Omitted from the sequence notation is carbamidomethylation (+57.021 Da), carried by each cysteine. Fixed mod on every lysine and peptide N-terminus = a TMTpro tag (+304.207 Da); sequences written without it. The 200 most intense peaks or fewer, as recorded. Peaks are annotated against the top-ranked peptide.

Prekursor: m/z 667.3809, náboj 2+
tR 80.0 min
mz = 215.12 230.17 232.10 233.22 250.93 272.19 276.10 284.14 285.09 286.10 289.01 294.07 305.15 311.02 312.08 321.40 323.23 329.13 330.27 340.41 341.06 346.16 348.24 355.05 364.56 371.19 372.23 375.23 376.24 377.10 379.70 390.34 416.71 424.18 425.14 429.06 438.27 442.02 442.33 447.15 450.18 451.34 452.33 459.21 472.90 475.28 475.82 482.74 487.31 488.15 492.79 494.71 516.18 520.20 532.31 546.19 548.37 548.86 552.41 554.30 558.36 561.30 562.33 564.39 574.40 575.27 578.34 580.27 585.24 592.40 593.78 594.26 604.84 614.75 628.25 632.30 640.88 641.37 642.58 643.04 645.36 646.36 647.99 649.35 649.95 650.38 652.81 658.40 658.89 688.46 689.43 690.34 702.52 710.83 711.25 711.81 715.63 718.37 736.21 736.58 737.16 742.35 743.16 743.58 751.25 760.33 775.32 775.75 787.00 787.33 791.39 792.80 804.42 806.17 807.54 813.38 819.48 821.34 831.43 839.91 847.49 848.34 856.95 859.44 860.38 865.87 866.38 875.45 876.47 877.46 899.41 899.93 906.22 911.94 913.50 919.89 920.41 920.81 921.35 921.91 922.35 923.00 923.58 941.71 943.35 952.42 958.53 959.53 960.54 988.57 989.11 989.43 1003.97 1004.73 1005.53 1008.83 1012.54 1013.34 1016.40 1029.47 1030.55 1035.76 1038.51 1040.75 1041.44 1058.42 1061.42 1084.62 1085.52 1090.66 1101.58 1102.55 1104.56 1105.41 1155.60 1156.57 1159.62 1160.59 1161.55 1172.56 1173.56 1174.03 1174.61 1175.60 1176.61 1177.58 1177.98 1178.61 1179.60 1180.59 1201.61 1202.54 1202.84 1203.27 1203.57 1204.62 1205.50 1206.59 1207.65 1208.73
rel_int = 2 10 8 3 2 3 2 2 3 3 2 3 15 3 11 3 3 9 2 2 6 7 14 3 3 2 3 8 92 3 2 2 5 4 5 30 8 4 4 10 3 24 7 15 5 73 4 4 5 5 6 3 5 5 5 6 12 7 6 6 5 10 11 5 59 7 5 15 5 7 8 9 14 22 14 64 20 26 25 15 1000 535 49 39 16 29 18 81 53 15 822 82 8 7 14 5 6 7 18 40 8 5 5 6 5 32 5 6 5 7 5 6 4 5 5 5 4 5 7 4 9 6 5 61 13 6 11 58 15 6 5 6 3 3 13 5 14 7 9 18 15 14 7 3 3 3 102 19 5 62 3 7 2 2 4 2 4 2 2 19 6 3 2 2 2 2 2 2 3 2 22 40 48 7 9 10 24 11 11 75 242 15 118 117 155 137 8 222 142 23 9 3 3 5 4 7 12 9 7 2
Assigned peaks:
* 645.36 = y5
* 760.33 = y6
* 859.44 = y7
* 958.53 = y8
* 376.24 = b1
* 475.28 = b2
* 574.40 = b3
* 689.43 = b4
* 875.45 = b5
* 988.57 = b6
* 1102.55 = b7
* 1159.62 = b8
* 658.40 = prec-H2O 2+
* 377.10 = b1 M+1
* 575.27 = b3 M+1
* 646.36 = y5 M+1
* 690.34 = b4 M+1
* 860.38 = y7 M+1
* 876.47 = b5 M+1
* 959.53 = y8 M+1
* 1160.59 = b8 M+1
Interpretation: AVVDWLNGR
Conf.: almost certain
Calculated mass: 1332.7475 Da; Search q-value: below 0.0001; Residues the ladder does not order: none

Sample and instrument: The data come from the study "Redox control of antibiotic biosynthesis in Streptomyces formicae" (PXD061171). Origin (species): Streptomyces formicae. Sample details: material: whole-cell biomass; medium: SFM agar; time: 5 days growth. Enzyme: trypsin. The fragmentation method was CID, and the measurements were made on Orbitrap Eclipse. The fragment scans are low resolution (about ±0.5 m/z).